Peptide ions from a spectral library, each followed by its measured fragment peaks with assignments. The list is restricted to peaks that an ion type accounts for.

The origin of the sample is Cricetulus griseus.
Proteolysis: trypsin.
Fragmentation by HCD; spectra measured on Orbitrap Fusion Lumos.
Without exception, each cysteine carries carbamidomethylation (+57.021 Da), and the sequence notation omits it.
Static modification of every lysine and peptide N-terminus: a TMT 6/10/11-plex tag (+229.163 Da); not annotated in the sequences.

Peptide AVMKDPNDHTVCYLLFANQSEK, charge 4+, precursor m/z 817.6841
120.081	325	imm. F
136.076	130	imm. Y
230.170	999	tag ion
376.276	748	y1+
487.308	88	y2-H2O+
489.599	120	b9+++
489.934	120	b9+++ isotope
502.305	804	b5++
505.319	338	y2+
523.282	223	b10+++
523.616	367	b10+++ isotope
556.304	91	b11+++
592.351	625	y3+
609.648	159	b12+++
665.366	544	b8++
665.867	623	b8++ isotope
703.386	102	y4-NH3+
720.407	170	y4+
733.896	153	b9++
734.397	198	b9++ isotope
784.419	91	b10++
784.921	153	b10++ isotope
833.954	87	b11++
834.454	427	y5+
888.463	96	y6-NH3+
905.488	199	y6+
1003.602	228	b5+
1052.553	262	y7+
Assignment confidence: 0.99

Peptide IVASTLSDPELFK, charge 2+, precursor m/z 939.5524
120.081	47	imm. F
199.108	21	internal PE-CO
227.103	72	internal PE
230.170	999	tag ion
315.260	298	a1+
340.188	53	internal PEL
342.131	21	internal DPE
343.255	423	b1+
376.277	309	y1+
414.328	53	a2+
442.323	293	b2+
485.366	28	a3+
513.361	174	b3+
523.346	173	y2+
572.399	28	a4+
582.382	19	b4-H2O+
600.393	134	b4+
636.429	128	y3+
673.445	36	a5+
683.430	89	b5-H2O+
701.441	128	b5+
765.472	27	y4+
796.514	31	b6-H2O+
814.525	54	b6+
844.514	18	y5-H2O+
862.525	488	y5+
901.557	37	b7+
977.553	18	y6+
998.574	31	b8-H2O+
999.577	36	b8-H2O+ isotope
1016.584	209	b8+
1064.584	37	y7+
1065.587	39	y7+ isotope
1177.670	19	y8+
1178.670	25	y8+ isotope
Assignment confidence: 0.99